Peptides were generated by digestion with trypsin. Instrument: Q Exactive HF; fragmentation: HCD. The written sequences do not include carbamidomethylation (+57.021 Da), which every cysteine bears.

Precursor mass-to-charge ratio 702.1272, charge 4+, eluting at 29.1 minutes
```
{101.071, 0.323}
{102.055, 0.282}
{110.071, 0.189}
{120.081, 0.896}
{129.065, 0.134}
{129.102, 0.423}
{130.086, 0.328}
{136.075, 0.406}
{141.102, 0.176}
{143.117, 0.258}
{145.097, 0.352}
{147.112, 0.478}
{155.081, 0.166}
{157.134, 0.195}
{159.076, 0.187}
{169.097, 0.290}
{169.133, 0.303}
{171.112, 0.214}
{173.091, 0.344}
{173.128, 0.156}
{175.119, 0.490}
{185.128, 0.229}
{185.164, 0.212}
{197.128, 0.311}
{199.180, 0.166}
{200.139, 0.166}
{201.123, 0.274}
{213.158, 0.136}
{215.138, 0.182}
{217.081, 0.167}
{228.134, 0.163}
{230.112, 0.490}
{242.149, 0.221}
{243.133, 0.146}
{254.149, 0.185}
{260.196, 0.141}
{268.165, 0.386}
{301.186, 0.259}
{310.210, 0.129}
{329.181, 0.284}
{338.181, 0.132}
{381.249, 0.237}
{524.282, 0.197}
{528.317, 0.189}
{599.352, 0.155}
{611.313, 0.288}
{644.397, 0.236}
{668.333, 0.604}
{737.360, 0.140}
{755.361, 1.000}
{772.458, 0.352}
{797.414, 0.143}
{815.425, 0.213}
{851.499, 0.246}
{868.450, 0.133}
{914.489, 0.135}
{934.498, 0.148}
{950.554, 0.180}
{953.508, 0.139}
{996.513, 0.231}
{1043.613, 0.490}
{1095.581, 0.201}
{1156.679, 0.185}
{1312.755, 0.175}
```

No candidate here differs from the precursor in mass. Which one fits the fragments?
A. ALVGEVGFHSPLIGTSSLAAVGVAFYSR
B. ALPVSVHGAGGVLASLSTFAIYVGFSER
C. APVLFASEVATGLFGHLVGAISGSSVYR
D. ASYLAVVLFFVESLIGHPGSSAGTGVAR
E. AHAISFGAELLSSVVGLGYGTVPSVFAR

C. Tally of matched b and y ions: 2 for A, 3 for B, 16 for C, 2 for D and 1 for E.

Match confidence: very strong, 99%
Annotation:
| m/z | ion |
|---|---|
| 175.119 | y1 |
| 338.181 | y2 |
| 524.282 | y4 |
| 611.313 | y5 |
| 668.333 | y6 |
| 755.361 | y7 |
| 868.450 | y8 |
| 996.513 | y10 |
| 1095.581 | y11 |
| 169.097 | b2 |
| 268.165 | b3 |
| 381.249 | b4 |
| 528.317 | b5 |
| 599.352 | b6 |
| 815.425 | b8 |
| 914.489 | b9 |
| 737.360 | y7-18 |
| 797.414 | b8-18 |
| 141.102 | a2 |
| 101.071 | GA-28 internal |
| 129.065 | GA internal |
| 143.117 | VA-28 internal |
| 157.134 | AI-28 internal |
| 159.076 | AS internal |
| 169.133 | PV-28 internal |
| 171.112 | VA internal |
| 173.128 | IS-28 internal |
| 185.128 | AI internal |
| 185.164 | VL-28 internal |
| 197.128 | PV internal |
| 201.123 | IS internal |
| 213.158 | VL internal |
| 217.081 | SE internal |
| 228.134 | VGA internal |
| 242.149 | GAI internal |
| 310.210 | PVL internal |
| 102.055 | imm E |
| 110.071 | imm H |
| 120.081 | imm F |
| 136.075 | imm Y |
Apparently also in the isolation window: TAGVLGPVVGVIGTLQALEAIK [z=3] - y1 147.112, b2 173.091, b3 230.112, y2 260.196, b4 329.181, y6 644.397, y7 772.458, b10 851.499, y10 1043.613